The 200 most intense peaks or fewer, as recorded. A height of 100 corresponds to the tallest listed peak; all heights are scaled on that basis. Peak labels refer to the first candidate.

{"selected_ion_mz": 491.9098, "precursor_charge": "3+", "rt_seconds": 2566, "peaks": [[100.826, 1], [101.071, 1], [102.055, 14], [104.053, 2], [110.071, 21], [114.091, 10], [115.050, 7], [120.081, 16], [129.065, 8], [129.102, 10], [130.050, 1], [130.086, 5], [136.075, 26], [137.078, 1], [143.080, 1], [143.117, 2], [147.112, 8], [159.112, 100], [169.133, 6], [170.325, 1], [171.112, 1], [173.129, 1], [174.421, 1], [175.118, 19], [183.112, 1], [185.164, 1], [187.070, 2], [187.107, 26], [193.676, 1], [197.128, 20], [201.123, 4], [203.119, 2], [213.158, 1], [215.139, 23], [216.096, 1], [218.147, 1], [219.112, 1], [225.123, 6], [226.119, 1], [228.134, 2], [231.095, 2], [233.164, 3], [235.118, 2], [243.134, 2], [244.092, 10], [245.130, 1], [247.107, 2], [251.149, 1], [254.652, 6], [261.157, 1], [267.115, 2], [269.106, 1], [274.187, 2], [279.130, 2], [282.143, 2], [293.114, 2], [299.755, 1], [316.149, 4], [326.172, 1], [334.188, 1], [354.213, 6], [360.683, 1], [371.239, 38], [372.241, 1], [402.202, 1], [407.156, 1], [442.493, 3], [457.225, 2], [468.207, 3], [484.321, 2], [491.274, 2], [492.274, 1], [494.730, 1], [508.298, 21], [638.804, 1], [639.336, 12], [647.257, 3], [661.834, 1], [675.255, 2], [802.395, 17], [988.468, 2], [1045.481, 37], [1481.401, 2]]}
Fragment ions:
175.118: y1 +R
274.187: y2 +V
371.239: y3 +P
508.298: y4 +H
254.652: y4++
639.336: y5 +M
802.395: y6 +Y
988.468: y8 +GE
494.730: y8++
1045.481: y9 +G
187.107: b2 +SV
316.149: b3 +E
354.213: y3-NH3
457.225: y7-H2O++
159.112: a2
115.050: internal GG
143.117: internal IG-CO
169.133: internal PV-CO
171.112: internal IG
187.070: internal GE
197.128: internal PV
215.139: internal EI-CO
225.123: internal EI-H2O
228.134: internal IGG
235.118: internal HP
243.134: internal EI
244.092: internal GGE
269.106: internal MH
293.114: internal EY
334.188: internal HPV
407.156: internal GGEY
102.055: E immonium
104.053: M immonium
110.071: H immonium
136.075: Y immonium
137.078: Y immonium isotope
372.241: y3 isotope
Interpretation: SVEIGGEYMHPVR, probability 99%
Modified residues: none
Molecular formula: C64H100N18O20S
Mass error: -0.4 ppm
Backbone bonds with an ion: 10 of 12
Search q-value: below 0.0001
From protein: Bacterial surface antigen (D15) domain-containing protein (HMPREF9195_01958, A0AA87NLP9)
Location: 922-934
Neutral mass: 1472.708 Da
Residues the ladder does not order: S1-V2, G6-E7

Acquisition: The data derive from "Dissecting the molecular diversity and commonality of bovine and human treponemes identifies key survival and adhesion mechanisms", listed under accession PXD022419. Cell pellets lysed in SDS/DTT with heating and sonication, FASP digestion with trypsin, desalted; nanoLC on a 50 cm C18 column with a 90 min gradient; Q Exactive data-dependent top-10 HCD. Digestion was done with trypsin. Tandem mass spectra were obtained on Q Exactive.